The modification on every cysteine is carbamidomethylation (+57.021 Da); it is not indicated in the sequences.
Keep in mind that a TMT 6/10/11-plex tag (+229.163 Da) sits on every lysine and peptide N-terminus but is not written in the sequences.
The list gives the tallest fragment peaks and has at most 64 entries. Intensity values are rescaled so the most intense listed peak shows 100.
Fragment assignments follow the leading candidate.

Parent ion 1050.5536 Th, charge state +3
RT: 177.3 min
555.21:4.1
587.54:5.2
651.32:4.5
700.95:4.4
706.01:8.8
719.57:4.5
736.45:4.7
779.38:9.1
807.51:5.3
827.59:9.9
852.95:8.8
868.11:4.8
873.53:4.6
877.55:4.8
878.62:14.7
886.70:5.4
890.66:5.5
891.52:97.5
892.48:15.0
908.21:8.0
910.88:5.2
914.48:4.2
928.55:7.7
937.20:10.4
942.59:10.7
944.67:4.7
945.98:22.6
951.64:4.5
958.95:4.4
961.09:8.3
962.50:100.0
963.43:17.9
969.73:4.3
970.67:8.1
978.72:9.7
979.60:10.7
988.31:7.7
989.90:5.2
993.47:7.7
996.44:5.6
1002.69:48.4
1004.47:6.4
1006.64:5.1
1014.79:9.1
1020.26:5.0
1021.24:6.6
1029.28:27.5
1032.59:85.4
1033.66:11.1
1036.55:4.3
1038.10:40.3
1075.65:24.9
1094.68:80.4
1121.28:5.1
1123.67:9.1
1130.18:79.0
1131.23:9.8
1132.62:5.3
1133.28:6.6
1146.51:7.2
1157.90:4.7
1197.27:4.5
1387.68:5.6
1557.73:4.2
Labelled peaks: 891.52 -> y6, 962.50 -> y7 +A, 1075.65 -> y8 +L, 970.67 -> y16 2+, 807.51 -> b5, 878.62 -> b6 +A, 1123.67 -> b9 +SSA, 706.01 -> b12 2+ +SAE, 1557.73 -> b13 +F, 779.38 -> b13 2+, 852.95 -> b14 2+ +F, 945.98 -> b16 2+ +AD, 1002.69 -> b17 2+ +I, 1038.10 -> b18 2+ +A, 1094.68 -> b19 2+ +L, 1130.18 -> b20 2+ +A, 1387.68 -> b25 2+, 873.53 -> y6-H2O, 937.20 -> b16-H2O 2+, 1029.28 -> b18-H2O 2+, 1121.28 -> b20-H2O 2+, 892.48 -> y6 M+1, 963.43 -> y7 M+1
Candidate sequences: {"TSLYLASSASAEFFADIALAPM[Oxidation]EAAK": "90%"}
PTMs: oxidation on M22
Chemical formula: C137[13C]8H227N29[15N]2O44S
Precursor error: -0.6 ppm
Matched intensity: 66%
Bond coverage: 13 of 25
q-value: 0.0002
Source protein: Solute carrier family 25 member 3 (Slc25a3, Q8VEM8)
Observed mass: 3148.639 Da
Order not fixed by the main ion series: T1-L5, S7-A9, A11-E12, A15-D16, P21-A25

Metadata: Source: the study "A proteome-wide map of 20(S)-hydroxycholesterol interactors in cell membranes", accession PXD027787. Sample organism: Mus musculus. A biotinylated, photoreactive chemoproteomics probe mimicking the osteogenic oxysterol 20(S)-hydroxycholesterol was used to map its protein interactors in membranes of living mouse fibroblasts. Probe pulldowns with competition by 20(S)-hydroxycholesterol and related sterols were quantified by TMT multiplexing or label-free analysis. The sample: strain: NIH3T3; material: cell lysate; extract: biotinylated 20(S)-hydroxycholesterol probe pulldown; method: TMT6plex labelling, real-time search. The proteins had been digested by trypsin. Method used for fragmentation: CID. Fragments were measured at unit resolution, so match them within 0.5 m/z.